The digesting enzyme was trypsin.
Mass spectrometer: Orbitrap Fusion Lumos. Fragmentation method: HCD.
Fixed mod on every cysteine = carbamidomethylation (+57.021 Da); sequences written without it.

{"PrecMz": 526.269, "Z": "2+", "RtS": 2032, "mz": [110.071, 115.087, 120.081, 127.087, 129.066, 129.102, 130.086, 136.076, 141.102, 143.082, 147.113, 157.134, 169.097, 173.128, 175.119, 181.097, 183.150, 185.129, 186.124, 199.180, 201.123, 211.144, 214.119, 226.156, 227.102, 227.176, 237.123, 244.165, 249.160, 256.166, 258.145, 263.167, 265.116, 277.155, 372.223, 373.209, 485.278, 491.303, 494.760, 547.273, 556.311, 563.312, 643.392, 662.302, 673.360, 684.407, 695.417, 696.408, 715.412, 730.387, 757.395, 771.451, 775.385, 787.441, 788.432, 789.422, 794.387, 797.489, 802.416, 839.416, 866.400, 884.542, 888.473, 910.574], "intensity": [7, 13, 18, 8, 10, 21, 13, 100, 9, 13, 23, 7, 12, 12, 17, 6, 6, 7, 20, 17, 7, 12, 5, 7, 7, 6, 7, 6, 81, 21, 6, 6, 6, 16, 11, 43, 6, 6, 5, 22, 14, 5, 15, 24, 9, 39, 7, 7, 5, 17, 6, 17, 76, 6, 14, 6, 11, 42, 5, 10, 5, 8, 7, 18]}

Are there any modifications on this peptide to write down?
No.

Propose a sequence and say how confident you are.
YILDSSPEK
Probability correct: 99%

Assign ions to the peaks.
129.102 y1-H2O, 130.086 y1-NH3, 136.076 Imm-Y, 147.113 y1, 199.180 internal IL-CO, 227.102 internal PE, 227.176 internal IL, 249.160 a2, 258.145 y2-H2O, 277.155 b2, 373.209 y3, 547.273 y5, 662.302 y6, 775.385 y7, 888.473 y8